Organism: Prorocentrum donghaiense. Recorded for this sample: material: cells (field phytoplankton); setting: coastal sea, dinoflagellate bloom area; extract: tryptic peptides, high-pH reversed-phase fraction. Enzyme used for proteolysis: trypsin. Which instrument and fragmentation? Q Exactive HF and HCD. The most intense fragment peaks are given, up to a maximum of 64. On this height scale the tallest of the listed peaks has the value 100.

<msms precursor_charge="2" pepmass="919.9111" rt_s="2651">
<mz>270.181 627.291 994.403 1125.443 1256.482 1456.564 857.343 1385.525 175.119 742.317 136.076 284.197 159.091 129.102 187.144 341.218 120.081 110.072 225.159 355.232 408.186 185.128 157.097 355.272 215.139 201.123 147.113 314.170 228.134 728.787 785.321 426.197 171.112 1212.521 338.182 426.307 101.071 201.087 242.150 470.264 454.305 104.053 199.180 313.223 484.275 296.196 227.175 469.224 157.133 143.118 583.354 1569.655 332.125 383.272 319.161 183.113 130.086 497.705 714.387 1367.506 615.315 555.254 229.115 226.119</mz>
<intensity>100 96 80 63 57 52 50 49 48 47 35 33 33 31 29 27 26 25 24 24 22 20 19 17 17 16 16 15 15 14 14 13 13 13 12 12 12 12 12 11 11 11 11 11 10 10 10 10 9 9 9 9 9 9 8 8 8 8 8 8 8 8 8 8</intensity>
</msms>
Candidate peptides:
#1 VGILAEMMHDDGTMYR, 50%
#2 VGLLAEMMHDDGTMYR, 50%
Mass alone cannot separate the I and L versions.
Observed mass: 1837.808 Da
Fragment matches (top candidate): [(175.119, "y1"), (338.182, "y2"), (469.224, "y3"), (627.291, "y5"), (742.317, "y6"), (857.343, "y7"), (994.403, "y8"), (497.705, "y8++"), (1125.443, "y9"), (1256.482, "y10"), (1385.525, "y11"), (1456.564, "y12"), (728.787, "y12++"), (1569.655, "y13"), (785.321, "y13++"), (157.097, "b2"), (270.181, "b3"), (454.305, "b5"), (714.387, "b7"), (1367.506, "y11-H2O"), (129.102, "a2"), (426.307, "a5"), (143.118, "int. GI-CO"), (157.133, "int. LA-CO"), (171.112, "int. GI"), (185.128, "int. LA"), (199.180, "int. IL-CO"), (201.087, "int. AE"), (227.175, "int. IL"), (284.197, "int. GIL"), (314.170, "int. LAE"), (332.125, "int. AEM"), (355.232, "int. GILA"), (104.053, "imm(M)"), (110.072, "imm(H)"), (136.076, "imm(Y)")]